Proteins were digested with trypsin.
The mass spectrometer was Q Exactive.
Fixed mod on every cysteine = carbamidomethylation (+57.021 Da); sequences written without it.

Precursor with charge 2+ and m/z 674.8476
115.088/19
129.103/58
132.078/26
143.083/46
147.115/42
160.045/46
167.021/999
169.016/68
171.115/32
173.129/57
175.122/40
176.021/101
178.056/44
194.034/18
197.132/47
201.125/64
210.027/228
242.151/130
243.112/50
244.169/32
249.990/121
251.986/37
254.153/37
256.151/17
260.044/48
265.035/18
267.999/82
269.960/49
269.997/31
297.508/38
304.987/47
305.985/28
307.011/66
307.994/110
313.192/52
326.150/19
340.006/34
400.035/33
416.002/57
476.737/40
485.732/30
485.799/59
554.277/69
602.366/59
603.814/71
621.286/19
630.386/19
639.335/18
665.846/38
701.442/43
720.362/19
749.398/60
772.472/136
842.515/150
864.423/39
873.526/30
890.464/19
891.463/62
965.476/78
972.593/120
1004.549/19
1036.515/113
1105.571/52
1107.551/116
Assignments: 147.115 y1 +K | 244.169 y2 +P | 749.398 y6 | 864.423 y7 +D | 965.476 y8 +T | 1036.515 y9 +A | 1107.551 y10 +A | 554.277 y10^2+ | 603.814 y11^2+ +V | 639.335 y12^2+ +A | 143.083 b2 +AA | 242.151 b3 +V | 313.192 b4 +A | 129.103 y1-H2O | 115.088 a2 | 665.846 parent-H2O^2+
Peptide matches:
#1 AAVAATDFRDSPK, 0.99
Modifications: none; Elemental formula: C58H93N17O20; Calculated monoisotopic mass: 1347.6783 Da; Error: +1.8 ppm; Bond coverage: 9 of 12; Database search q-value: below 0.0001; Neutral mass: 1347.681 Da; Stretches of unproven order: F8-S11